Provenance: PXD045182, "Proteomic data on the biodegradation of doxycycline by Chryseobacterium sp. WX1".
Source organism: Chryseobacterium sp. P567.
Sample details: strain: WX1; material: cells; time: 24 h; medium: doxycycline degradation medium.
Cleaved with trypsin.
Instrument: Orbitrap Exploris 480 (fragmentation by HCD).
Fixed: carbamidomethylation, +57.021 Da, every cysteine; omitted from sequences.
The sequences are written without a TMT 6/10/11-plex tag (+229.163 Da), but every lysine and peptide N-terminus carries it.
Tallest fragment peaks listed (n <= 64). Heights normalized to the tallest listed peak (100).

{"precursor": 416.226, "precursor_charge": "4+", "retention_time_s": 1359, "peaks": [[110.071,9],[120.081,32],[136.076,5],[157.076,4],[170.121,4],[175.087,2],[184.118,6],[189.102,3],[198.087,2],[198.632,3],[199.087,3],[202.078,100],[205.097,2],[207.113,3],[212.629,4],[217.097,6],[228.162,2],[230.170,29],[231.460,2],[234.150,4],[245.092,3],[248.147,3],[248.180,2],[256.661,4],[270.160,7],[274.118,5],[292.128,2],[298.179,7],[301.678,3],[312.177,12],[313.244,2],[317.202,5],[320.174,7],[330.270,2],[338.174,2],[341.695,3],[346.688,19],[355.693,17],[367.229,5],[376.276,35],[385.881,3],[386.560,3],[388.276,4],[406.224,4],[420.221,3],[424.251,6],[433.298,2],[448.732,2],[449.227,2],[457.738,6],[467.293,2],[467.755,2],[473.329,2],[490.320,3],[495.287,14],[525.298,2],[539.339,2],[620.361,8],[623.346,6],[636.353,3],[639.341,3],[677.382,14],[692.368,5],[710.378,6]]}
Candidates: {"HGAQSFGAGN(-nh3)FK": "70%"}
Fragment annotation: 110.071: imm. H, 120.081: imm. F, 184.118: b1 2+, 205.097: internal FG, 212.629: b2 2+, 217.097: internal N(-nh3)F-CO, 230.170: cleaved tag, 245.092: internal N(-nh3)F, 248.147: b3 2+, 274.118: internal SFG-H2O, 292.128: internal SFG, 312.177: b4 2+, 346.688: b5-H2O 2+, 355.693: b5 2+, 367.229: b1, 376.276: y1, 420.221: b6-H2O 2+, 424.251: b2, 448.732: b7-H2O 2+, 449.227: b7-NH3 2+, 457.738: b7 2+, 467.293: a3, 495.287: b3, 620.361: y3, 623.346: b4, 677.382: y4, 692.368: b5-H2O, 710.378: b5